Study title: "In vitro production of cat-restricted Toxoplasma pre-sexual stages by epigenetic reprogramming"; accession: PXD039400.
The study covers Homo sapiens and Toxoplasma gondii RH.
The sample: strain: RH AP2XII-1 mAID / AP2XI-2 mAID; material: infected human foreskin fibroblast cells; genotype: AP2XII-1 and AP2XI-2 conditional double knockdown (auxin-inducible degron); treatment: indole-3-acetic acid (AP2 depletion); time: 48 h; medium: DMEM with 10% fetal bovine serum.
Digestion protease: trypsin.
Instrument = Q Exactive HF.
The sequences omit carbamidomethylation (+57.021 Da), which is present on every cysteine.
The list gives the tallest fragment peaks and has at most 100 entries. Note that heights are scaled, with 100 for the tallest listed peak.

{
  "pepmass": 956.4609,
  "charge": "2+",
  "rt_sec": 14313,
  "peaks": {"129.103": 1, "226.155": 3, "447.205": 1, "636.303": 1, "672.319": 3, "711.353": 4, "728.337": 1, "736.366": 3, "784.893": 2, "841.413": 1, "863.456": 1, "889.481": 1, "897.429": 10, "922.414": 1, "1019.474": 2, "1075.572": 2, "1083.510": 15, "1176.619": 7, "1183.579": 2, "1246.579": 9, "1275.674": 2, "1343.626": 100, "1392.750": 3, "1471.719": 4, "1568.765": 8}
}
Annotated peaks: y9+ 1343.626, y7+ 1083.510, y6+ 897.429, y8+ 1246.579, y11+ 1568.765, y10+ 1471.719, y5+ 711.353, y10++ 736.366, y9++ 672.319, internal-PK 226.155, y11++ 784.893, internal-PYW 447.205
What it could be:
#1 DLDPKPYWWYMELR: almost certain
Modifications: none
Share of listed intensity explained: 85%
Bonds covered: 7 of 13
From protein: asparagine--tRNA ligase (BN1205_017780, B9Q605)
Protein positions: 621-634
Protein's organism: Toxoplasma gondii
Observed mass: 1910.907 Da